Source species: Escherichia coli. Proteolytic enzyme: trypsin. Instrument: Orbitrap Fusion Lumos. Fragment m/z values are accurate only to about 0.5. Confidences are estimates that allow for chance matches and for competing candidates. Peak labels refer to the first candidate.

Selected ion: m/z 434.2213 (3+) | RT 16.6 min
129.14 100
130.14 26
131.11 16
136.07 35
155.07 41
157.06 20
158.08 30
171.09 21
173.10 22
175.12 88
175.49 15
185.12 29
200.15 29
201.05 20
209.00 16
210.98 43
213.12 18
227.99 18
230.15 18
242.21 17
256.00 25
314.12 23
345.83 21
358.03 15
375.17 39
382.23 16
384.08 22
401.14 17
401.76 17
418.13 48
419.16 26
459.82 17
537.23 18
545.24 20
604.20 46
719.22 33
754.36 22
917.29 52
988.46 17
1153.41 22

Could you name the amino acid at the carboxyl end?
Arginine [R].

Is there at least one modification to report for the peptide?
Nope.

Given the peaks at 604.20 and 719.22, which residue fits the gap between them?
Spacing 115.02 -> aspartate (D), residue mass 115.03.

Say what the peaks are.
m/z 158.08: y1-NH3
m/z 175.12: y1
m/z 185.12: b2
m/z 384.08: b4
m/z 401.14: y3-NH3
m/z 401.76: y7-H2O^2+
m/z 418.13: y3
m/z 604.20: y5
m/z 719.22: y6
m/z 754.36: b8
m/z 917.29: y8
m/z 988.46: y9

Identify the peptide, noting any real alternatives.
- LAKAPTDGEQDR - 0.99